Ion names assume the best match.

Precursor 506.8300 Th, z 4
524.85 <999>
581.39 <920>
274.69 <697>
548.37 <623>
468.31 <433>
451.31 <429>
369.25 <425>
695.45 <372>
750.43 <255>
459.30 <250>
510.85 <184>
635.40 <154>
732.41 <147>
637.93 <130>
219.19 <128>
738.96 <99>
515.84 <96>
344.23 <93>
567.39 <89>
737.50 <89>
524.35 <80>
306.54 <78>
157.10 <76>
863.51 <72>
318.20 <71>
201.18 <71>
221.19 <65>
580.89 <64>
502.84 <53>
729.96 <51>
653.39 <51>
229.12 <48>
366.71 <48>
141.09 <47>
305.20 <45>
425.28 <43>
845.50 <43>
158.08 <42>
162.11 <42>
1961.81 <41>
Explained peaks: 451.31 y1, 548.37 y2, 274.69 y2²⁺, 635.40 y3, 318.20 y3²⁺, 750.43 y4, 863.51 y5, 737.50 b1, 369.25 b1²⁺, 468.31 b3²⁺, 524.85 b4²⁺, 581.39 b5²⁺, 637.93 b6²⁺, 695.45 b7²⁺, 738.96 b8²⁺, 732.41 y4-H2O, 366.71 y4-H2O²⁺, 845.50 y5-H2O, 459.30 b3-H2O²⁺, 515.84 b4-H2O²⁺, 729.96 b8-H2O²⁺, 229.12 internal ID, 425.28 internal PTIL, 653.39 internal PTILID
Potential peptides:
  [iTRAQ8plex]-K[iTRAQ8plex]PTILIDSPK[iTRAQ8plex] (prob. 99%)
Mods: an iTRAQ 8-plex tag on the N-terminus, an iTRAQ 8-plex tag on K1 and an iTRAQ 8-plex tag on K10; Theoretical neutral mass: 2023.2809 Da; Explained intensity: 85%; Bonds covered: 8 of 9; Measured neutral mass: 2023.291 Da; Order taken from the database: P2-T3

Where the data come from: Organism: Phaeodactylum tricornutum. Recorded for this sample: material: cells; fraction: fraction 3. Data acquired on LTQ Orbitrap Velos.